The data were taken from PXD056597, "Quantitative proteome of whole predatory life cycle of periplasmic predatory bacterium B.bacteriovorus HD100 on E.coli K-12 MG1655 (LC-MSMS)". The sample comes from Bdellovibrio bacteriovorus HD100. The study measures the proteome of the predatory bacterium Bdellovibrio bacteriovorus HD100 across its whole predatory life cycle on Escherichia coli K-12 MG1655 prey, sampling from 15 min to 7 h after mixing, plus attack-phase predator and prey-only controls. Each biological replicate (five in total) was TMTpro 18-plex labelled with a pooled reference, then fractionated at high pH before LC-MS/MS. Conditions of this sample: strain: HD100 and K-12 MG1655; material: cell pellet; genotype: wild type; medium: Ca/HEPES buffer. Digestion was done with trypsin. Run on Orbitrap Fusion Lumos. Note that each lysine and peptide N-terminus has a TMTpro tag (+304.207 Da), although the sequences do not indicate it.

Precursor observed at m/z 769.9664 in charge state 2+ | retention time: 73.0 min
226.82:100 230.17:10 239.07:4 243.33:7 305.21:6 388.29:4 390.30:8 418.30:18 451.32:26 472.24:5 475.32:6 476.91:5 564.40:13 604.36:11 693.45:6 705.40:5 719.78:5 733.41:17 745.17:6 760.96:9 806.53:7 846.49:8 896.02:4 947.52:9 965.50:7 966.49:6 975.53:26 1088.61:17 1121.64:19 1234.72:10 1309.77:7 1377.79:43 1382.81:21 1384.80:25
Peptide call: LGEELELK (99%)
Molecular formula: C57[13C]14H121N11[15N]4O21
Precursor error: -2.0 ppm
Intensity explained: 41%
Backbone bonds with an ion: 7 of 7
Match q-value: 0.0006
Matched peaks: 451.32 (y1), 564.40 (y2), 693.45 (y3), 806.53 (y4), 1121.64 (y7), 418.30 (b1), 475.32 (b2), 604.36 (b3), 733.41 (b4), 846.49 (b5), 975.53 (b6), 1088.61 (b7), 390.30 (a1), 760.96 (precursor-H2O++), 305.21 (tag ion)